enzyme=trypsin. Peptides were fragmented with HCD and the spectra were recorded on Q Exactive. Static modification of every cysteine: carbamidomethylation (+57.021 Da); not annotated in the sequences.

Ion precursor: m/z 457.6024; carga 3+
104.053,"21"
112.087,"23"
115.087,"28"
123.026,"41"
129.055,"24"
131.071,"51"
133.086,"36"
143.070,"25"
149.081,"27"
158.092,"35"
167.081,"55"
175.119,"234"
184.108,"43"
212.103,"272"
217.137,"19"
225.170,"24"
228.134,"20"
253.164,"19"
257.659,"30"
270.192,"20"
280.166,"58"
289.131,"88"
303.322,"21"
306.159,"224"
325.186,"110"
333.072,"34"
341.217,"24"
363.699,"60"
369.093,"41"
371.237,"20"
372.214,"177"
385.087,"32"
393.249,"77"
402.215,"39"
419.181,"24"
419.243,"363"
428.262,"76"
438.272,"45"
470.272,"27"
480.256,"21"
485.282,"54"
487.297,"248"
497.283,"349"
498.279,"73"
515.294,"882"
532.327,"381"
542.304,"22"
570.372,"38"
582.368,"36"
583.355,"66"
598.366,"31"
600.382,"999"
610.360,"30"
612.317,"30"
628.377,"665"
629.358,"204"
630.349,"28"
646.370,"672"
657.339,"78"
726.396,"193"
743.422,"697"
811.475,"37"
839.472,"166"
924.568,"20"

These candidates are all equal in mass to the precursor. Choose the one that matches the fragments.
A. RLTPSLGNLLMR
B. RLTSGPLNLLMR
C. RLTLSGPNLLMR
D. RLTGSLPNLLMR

Option: D; peptide: RLTGSLPNLLMR.

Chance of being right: 0.99
Annotated peaks:
104.053: immonium M
112.087: immonium R-NH3
158.092: y1-NH3+
175.119: y1+
184.108: int(PN-CO)
212.103: int(PN)
228.134: int(NL)
253.164: b2-NH3+
270.192: b2+
289.131: y2-NH3+
306.159: y2+
325.186: int(LPN)
341.217: int(NLL)
363.699: y6-NH3++
371.237: b3+
372.214: y6++
402.215: y3-NH3+
419.243: y3+
428.262: b4+
438.272: int(LPNL)
487.297: a5+
497.283: b5-H2O+
515.294: b5+
532.327: y4+
542.304: y10-H2O++
600.382: a6+
610.360: b6-H2O+
628.377: b6+
646.370: y5+
726.396: y6-NH3+
743.422: y6+
811.475: a8+
839.472: b8+